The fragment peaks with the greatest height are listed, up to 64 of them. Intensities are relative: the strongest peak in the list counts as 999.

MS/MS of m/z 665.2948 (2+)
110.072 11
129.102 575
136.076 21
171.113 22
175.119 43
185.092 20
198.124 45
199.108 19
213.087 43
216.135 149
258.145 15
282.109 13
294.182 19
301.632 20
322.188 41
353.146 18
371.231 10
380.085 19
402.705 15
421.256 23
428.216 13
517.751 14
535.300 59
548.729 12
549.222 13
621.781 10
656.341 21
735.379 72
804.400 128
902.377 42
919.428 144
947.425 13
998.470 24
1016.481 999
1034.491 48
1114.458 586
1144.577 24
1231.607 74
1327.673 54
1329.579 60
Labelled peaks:
175.119 y1 +R
322.188 y2 +F
421.256 y3 +V
535.300 y4 +N
735.379 y6 +AE
902.377 y7 +S[Phospho]
1114.458 y9 +PD
621.781 y10^2+ +K
216.135 b2 +SK
428.216 b4 +PD
804.400 y7-H3PO4
402.705 y7-H3PO4^2+
919.428 y8-H3PO4
1016.481 y9-H3PO4
548.729 y9-H2O^2+
549.222 y9-NH3^2+
1144.577 y10-H3PO4
198.124 b2-H2O
199.108 b2-NH3
1329.579 p
185.092 int(PD-CO)
213.087 int(PD)
380.085 int(PDS[Phospho])
Proposed sequence: SKPDS[Phospho]AENVFR (99%)
Calculated mass: 1328.5762 Da
Error: -0.9 ppm
Matched intensity: 73%
Bonds covered: 8 of 10
Neutral mass: 1328.575 Da
Stretches of unproven order: P3-D4, A6-E7

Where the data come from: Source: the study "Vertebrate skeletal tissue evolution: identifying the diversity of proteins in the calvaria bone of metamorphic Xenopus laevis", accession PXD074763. The sample under study is from Xenopus laevis. Sample conditions: material: calvaria bone (frontoparietal); time: stage NF60 (metamorphic tadpole). Digest: trypsin. Acquired on Q Exactive HF-X. The software merged each recognised isotope cluster into one peak at charge 1.